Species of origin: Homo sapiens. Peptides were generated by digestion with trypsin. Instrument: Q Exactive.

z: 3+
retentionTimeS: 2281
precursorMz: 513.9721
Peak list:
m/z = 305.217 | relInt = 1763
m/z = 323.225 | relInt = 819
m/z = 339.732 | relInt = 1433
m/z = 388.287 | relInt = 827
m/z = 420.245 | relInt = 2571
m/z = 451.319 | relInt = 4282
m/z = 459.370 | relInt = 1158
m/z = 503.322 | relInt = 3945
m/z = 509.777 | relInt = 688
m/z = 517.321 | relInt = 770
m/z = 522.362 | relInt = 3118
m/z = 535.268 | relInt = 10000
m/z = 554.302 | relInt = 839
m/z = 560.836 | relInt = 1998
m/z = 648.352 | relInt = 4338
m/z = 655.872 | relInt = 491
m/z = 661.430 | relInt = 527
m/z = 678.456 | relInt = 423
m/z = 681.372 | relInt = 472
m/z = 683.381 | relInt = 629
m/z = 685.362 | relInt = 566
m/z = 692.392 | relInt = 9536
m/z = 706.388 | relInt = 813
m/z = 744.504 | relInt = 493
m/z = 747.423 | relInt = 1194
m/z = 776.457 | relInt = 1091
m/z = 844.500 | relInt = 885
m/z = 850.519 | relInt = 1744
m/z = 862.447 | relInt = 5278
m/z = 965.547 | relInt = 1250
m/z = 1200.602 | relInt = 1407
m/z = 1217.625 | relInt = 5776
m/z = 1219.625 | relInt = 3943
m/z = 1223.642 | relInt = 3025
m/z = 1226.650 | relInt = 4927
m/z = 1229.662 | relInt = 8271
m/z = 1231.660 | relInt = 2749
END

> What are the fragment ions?
y1 = 451.319, y3 = 678.456, y3^2+ = 339.732, y6^2+ = 503.322, y7^2+ = 560.836, b1 = 420.245, b2 = 535.268, b3 = 648.352, b4 = 747.423, b5 = 862.447, b6^2+ = 509.777, y3-NH3 = 661.430, y4-NH3 = 776.457, cleaved tag = 305.217

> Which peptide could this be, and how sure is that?
- (tmtpro)-DDIVDRAK(tmtpro) - 0.99